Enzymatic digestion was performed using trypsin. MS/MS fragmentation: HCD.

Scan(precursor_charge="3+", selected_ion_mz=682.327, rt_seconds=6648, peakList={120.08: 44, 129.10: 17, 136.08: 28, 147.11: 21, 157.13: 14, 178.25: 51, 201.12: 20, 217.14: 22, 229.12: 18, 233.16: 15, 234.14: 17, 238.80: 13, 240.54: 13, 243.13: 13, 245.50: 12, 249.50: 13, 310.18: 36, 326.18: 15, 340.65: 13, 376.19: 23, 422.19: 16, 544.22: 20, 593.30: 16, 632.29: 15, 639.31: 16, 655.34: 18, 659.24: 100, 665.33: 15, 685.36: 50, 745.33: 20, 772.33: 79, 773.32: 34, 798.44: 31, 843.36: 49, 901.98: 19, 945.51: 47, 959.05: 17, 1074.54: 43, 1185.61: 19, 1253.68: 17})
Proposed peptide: HNYEDIAQEFIDFIYK [99%]
Calculated mass: 2043.9578 Da; Bond coverage: 10 of 15; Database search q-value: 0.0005; Cleavage: one end was not made by the enzyme; Stretches of unproven order: H1-E4, D12-I14
Peak annotations:
ion	m/z
y1 +K	147.11
y2 +Y	310.18
y5 +DFI	685.36
y6 +I	798.44
y7 +F	945.51
y8 +E	1074.54
b4	544.22
b5 +D	659.24
b6 +I	772.33
b7 +A	843.36
b7^2	422.19
y1-H2O	129.10
y9-NH3^2	593.30
internal FID	376.19
Imm-F	120.08
Imm-Y	136.08